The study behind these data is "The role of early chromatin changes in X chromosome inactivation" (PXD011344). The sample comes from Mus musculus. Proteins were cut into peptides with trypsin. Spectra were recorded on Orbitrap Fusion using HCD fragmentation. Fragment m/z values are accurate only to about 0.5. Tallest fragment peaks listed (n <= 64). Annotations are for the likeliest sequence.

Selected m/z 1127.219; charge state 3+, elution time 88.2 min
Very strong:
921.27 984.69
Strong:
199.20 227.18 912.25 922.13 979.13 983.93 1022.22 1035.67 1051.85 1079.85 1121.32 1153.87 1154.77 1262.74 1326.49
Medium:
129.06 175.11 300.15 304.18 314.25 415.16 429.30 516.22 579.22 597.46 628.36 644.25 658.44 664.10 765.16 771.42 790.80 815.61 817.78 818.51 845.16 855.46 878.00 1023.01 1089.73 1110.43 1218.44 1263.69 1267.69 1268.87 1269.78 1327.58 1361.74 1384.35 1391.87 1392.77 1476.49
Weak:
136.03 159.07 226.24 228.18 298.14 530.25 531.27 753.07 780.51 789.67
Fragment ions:
175.11,y1
304.18,y2
530.25,y4
658.44,y5
771.42,y6
1035.67,y8
1262.74,y10
1391.87,y11
765.16,y12^2
921.27,y15^2
979.13,y16^2
1154.77,y19^2
1218.44,y20^2
1326.49,y22^2
1384.35,y23^2
1476.49,y25^2
984.69,y25^3
1089.73,y28^3
227.18,b2
314.25,b3
429.30,b4
818.51,b15^2
664.10,b18^3
1361.74,b24^2
199.20,a2
1121.32,precursor-18^3
136.03,Imm-Y
1263.69,y10+i
1392.77,y11+i
Candidates, best first:
1. ILSDPSDDTKGFFDPN(deam)THENLTYLQLLER, probability 70%
2. ILSDPSDDTKGFFDPNTHEN(deam)LTYLQLLER, probability 20%
Precursor neutral mass: 3378.635 Da